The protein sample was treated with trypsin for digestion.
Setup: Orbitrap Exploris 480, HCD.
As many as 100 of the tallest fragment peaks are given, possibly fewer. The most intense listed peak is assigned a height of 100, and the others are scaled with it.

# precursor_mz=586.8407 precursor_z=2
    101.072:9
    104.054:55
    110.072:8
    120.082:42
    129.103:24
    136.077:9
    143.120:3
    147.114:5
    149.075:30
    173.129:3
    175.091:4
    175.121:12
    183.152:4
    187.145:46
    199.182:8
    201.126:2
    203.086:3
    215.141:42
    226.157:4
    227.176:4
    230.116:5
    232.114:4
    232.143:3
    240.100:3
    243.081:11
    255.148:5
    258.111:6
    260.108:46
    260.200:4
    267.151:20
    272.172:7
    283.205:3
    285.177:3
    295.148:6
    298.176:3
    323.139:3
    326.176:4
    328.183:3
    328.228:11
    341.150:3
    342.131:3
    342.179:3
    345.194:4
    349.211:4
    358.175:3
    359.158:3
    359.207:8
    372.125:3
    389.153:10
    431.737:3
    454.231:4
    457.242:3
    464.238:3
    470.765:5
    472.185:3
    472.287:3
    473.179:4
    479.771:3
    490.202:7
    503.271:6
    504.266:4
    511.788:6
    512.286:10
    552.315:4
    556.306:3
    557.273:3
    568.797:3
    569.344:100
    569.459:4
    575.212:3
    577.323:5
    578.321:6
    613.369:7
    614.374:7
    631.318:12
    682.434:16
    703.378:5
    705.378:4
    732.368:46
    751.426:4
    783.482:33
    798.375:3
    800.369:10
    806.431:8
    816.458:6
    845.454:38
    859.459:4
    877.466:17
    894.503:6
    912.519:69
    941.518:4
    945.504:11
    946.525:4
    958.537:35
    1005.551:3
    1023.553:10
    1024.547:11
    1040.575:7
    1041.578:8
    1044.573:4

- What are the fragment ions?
  y1 +R: 175.121
y5: 631.318
y6 +T: 732.368
y7 +L: 845.454
y8 +L: 958.537
y8²⁺: 479.771
b2 +TL: 215.141
b3 +L: 328.228
y6-NH3²⁺: 358.175
y8-NH3: 941.518
y8-H2O²⁺: 470.765
a2: 187.145
precursor-NH3²⁺: 578.321
internal QNV: 342.179
internal LTQN: 457.242
imm. Q: 101.072

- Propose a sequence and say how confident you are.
  1. TLLLTQNVDR	95%
Probably co-isolated: MQETLPLSPR [z=2] - b2 260.108, y2 272.172, y3 359.207, b3 389.153, y4 472.287, b4 490.202, y5 569.344, y6 682.434, y7 783.482, y8 912.519, y9 1040.575